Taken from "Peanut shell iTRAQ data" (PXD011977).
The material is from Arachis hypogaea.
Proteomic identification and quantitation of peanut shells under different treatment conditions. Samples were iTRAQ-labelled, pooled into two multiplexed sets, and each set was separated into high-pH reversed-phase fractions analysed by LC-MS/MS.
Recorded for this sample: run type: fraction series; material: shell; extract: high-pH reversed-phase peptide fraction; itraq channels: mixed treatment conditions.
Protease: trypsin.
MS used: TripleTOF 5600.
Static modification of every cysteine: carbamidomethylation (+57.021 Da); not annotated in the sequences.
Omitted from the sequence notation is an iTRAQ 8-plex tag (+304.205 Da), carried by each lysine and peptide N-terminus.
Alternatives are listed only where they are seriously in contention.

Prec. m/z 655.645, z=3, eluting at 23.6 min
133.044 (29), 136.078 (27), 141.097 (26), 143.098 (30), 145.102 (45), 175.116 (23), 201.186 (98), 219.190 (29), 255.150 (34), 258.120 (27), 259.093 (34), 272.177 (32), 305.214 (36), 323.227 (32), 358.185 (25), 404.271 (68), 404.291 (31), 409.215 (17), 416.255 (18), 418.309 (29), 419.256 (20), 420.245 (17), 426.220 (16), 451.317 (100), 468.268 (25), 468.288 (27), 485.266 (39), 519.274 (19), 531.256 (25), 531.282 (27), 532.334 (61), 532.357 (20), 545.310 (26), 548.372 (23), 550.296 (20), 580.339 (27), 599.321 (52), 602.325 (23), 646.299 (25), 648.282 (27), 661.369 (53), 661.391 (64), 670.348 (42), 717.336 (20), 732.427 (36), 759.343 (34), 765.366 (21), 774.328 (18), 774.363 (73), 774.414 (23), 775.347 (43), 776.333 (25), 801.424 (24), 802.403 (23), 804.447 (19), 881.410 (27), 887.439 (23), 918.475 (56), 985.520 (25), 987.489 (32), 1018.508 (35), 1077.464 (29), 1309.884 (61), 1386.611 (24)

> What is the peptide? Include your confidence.
VQEAADCLGADCVPR (prob. 99%)

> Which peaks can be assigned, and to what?
175.116 = y1, 272.177 = y2, 646.299 = y5, 717.336 = y6, 774.363 = y7, 887.439 = y8, 532.334 = b2, 661.391 = b3, 732.427 = b4, 918.475 = b6, 255.150 = y2-NH3, 133.044 = imm(C(cam)), 305.214 = tag ion

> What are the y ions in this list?
y1, y2, y5, y6, y7 and y8.

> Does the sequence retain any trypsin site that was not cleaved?
No.

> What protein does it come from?
2-carboxy-D-arabinitol-1-phosphatase (Ahy_A03g016999, A0A445E4X6), residues 379 to 393; it is shared, with other genes numbering 1.